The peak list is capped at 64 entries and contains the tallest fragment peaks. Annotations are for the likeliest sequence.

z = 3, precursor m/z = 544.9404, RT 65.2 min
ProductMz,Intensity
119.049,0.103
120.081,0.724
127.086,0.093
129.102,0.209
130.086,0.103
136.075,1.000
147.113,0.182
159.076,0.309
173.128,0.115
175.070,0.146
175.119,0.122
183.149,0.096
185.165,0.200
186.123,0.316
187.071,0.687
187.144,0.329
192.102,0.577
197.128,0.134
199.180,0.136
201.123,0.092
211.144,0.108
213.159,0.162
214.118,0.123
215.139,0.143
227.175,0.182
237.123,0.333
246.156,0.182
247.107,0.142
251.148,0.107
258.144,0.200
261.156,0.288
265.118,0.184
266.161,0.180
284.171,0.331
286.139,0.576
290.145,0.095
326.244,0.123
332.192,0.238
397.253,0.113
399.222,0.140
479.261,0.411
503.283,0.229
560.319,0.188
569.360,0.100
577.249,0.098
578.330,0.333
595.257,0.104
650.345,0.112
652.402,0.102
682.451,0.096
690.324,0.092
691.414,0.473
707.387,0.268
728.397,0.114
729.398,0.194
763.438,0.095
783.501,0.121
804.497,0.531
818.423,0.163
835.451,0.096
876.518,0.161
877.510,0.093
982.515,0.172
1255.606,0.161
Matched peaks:
y1: 147.113
y2: 284.171
y3: 397.253
y4: 560.319
y5: 707.387
y6: 835.451
y7: 982.515
y10: 1255.606
b2: 265.118
y1-H2O: 129.102
y1-NH3: 130.086
y2-H2O: 266.161
y6-NH3: 818.423
b2-H2O: 247.107
a2: 237.123
int. LGS: 258.144
immonium F: 120.081
immonium Y: 136.075
Sequences that fit: {"YTLGSEFQFYLHK": "99%"}
Modified residues: none; Elemental formula: C79H109N17O21; Monoisotopic mass: 1631.7984 Da; Share of listed intensity explained: 34%; Cleavages seen: 9 of 12; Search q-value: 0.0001; Peptide ends: one end was not made by the enzyme; Order not shown by the fragments: Y1-T2, G4-E6

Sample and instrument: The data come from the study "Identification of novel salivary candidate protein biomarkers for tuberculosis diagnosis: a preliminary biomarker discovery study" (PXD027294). The biological material was derived from Homo sapiens. Recorded for this sample: material: saliva. Cleaved with trypsin. These are HCD spectra acquired on Q Exactive.